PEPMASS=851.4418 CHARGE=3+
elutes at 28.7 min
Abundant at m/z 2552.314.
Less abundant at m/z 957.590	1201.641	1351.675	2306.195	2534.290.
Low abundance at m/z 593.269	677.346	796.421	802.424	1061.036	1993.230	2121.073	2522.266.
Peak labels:
mz,ion
1201.641,y12
593.269,b5
1351.675,b12
2121.073,b20
1061.036,b20^2
2306.195,b22
2552.314,p
Assignment: [-17.0265]-QEHSKAWKGTSKPGTESGLKGKVE
Probability: 0.60

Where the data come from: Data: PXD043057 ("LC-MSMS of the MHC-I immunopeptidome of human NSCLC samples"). The sample material stems from Homo sapiens. Proteolytic digestion was not part of the sample preparation. Acquisition instrument: orbitrap.